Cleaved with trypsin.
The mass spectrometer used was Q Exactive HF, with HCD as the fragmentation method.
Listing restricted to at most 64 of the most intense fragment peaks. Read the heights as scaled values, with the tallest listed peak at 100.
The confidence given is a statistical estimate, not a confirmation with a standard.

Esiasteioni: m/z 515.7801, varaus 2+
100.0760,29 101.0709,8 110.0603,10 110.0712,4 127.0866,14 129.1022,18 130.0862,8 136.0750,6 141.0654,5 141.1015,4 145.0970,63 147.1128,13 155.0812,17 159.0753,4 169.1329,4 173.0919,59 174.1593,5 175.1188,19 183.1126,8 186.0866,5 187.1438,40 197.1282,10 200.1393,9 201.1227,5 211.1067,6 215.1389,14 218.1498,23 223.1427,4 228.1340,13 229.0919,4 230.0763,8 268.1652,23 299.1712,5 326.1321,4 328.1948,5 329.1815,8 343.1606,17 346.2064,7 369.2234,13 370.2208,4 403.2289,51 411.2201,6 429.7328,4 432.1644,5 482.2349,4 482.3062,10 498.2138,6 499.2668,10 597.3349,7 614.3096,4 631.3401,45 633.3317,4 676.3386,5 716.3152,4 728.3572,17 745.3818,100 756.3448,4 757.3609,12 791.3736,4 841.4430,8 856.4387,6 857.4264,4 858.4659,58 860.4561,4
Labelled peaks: Imm-Q = 101.07; y1-H2O = 129.10; y1-NH3 = 130.09; a2 = 145.10; y1 = 147.11; b2-H2O = 155.08; b2 = 173.09; int(GQ) = 186.09; int(TL-CO) = 187.14; int(TL-H2O) = 197.13; y2-H2O = 200.14; y2-NH3 = 201.12; int(TL) = 215.14; y2 = 218.15; int(LN) = 228.13; int(ND) = 230.08; b3-H2O = 268.17; int(LGQ) = 299.17; y3-H2O = 328.19; y3-NH3 = 329.18; int(LND) = 343.16; y3 = 346.21; y4 = 403.23; y8++ = 429.73; b5-NH3 = 498.21; y6-NH3 = 614.31; y6 = 631.34; y7-NH3 = 728.36; y7 = 745.38; y8-NH3 = 841.44; y8 = 858.47
ID: ATLNDLGQAK
Confidence: 99%
Other contenders: none
Elemental formula: C43H75N13O16
Share of listed intensity explained: 74%
Bonds covered: 7 of 9
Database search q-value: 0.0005
Neutral mass: 1029.546 Da
Order not shown by the fragments: A1-T2, D5-L6
Another precursor seems to contribute: TAVC[Carbamidomethyl]DIPPR/2 at m/z 514.76, with y1 = 175.12; y3 = 369.22; y4 = 482.31; y5 = 597.33; y6 = 757.36